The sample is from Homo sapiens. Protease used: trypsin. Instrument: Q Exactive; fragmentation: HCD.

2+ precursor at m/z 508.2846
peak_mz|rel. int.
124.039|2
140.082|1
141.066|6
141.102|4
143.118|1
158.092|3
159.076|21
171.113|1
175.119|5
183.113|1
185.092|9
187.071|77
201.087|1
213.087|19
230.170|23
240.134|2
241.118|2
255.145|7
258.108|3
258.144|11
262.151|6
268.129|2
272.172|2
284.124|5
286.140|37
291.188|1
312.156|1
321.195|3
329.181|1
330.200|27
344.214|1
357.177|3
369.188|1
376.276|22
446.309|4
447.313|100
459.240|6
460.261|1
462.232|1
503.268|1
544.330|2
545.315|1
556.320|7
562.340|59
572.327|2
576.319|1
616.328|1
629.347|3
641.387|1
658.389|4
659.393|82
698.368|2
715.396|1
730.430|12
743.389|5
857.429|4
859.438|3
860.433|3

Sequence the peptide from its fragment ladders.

Neutral mass 1014.555 Da (precursor m/z 508.2846, 2+).

For the y series, read from the C-terminus and start from water plus a proton (19.018):
y1 376.276: +357.258 = K(+229.16)
y2 447.313: +71.037 = A
y3 562.340: +115.027 = D
y4 659.393: +97.053 = P
y5 730.430: +71.037 = A
From the last y ion to the whole peptide (MH+): 285.13 = a mass that would fit E + R, or V + W

With a proton (1.007) as the starting point, the b ladder from the N-terminus reads:
b ion 187.071: +186.064 = a mass that would fit W, or A + D, or E + G
b ion 286.140: +99.069 = V
b ion 357.177: +71.037 = A

Putting the steps together: [gap 186.064]VAPDAK[TMT6plex]. This is not a full sequence.

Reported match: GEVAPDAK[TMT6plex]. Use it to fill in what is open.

GE weighs 186.064, for the gap of 186.064.
The peptide's calculated mass is 1014.555 Da.

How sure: 99%
Assigned peaks: 376.276 [y1+], 447.313 [y2+], 562.340 [y3+], 659.393 [y4+], 330.200 [y4++], 730.430 [y5+], 187.071 [b2+], 286.140 [b3+], 357.177 [b4+], 544.330 [y3-H2O+], 545.315 [y3-NH3+], 641.387 [y4-H2O+], 321.195 [y4-H2O++], 268.129 [b3-H2O+], 159.076 [a2+], 258.144 [a3+], 329.181 [a4+], 143.118 [internal VA-CO], 171.113 [internal VA], 185.092 [internal PD-CO], 213.087 [internal PD], 284.124 [internal APD], 230.170 [whole tag]